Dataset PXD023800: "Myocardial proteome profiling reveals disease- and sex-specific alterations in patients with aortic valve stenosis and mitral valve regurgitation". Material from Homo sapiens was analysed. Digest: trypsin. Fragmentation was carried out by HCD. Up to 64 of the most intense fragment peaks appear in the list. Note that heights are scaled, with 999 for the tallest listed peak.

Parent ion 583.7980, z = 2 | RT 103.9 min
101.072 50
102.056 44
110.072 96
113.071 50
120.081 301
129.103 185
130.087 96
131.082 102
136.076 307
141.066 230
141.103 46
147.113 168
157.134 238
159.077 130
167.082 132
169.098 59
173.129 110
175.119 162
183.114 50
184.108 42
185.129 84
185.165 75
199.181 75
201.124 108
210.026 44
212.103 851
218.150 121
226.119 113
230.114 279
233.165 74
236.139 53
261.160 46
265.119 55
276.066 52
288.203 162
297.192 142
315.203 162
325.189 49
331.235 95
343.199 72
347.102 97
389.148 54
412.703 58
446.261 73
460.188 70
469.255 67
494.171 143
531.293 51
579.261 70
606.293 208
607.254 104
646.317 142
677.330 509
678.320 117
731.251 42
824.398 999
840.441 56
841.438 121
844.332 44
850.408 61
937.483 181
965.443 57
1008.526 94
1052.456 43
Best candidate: GTAIFAC(cam)DIAK
Confidence: 99%
Modified residues: carbamidomethylation on C7 | Monoisotopic mass: 1165.5801 Da | Bonds covered: 9 of 10 | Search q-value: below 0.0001 | Protein: Titin (TTN, Q8WZ42) | Residues: 12248-12258
Peak annotations:
y1 147.113
y2 218.150
y3 331.235
y4 446.261
y5 606.293
y6 677.330
y7 824.398
y7^2 412.703
y8 937.483
y9 1008.526
b2 159.077
b3 230.114
b4 343.199
y1-H2O 129.103
y1-NH3 130.087
y2-NH3 201.124
b2-H2O 141.066
b3-H2O 212.103
b4-H2O 325.189
a2 131.082
a4 315.203
int AI-CO 157.134
int AI 185.129
int IF-CO 233.165
int IF 261.160
int C(cam)D 276.066
int AC(cam)D 347.102
int C(cam)DI 389.148
int AC(cam)DI 460.188
int FAC(cam)D 494.171
Imm-F 120.081